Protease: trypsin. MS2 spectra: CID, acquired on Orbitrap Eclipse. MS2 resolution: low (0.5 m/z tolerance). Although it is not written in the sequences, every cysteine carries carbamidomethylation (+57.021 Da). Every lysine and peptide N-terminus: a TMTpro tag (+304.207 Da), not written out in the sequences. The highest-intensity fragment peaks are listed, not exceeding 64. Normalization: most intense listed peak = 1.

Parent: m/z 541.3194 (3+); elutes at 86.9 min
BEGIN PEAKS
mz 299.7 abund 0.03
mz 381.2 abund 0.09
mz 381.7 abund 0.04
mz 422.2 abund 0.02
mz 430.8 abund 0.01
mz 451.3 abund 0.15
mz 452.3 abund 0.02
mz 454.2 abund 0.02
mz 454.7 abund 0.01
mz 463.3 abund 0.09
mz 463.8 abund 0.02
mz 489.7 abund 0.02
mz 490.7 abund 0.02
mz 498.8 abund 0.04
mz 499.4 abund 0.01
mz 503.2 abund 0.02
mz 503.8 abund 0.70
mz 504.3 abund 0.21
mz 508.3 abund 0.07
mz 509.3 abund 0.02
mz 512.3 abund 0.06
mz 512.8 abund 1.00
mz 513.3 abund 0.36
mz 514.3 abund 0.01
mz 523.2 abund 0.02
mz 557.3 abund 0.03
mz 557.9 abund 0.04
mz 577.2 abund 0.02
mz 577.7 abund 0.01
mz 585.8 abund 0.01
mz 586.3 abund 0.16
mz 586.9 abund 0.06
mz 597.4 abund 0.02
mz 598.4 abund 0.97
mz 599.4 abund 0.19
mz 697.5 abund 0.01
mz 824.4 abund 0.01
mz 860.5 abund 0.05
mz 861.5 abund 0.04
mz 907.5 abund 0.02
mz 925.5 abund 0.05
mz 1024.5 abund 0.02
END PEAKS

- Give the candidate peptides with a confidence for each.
  LSGFDTVFK 99%

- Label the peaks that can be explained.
  299.7 = y2^2; 451.3 = y1; 452.3 = y1 isotope; 454.2 = b6-18^2; 463.3 = b6^2; 503.8 = b7-18^2; 512.8 = b7^2; 586.3 = b8^2; 598.4 = y2; 599.4 = y2 isotope; 824.4 = b5; 907.5 = b6-18; 925.5 = b6; 1024.5 = b7

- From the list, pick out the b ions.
  b5, b6, b7 and b8.

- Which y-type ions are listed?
  y1 and y2.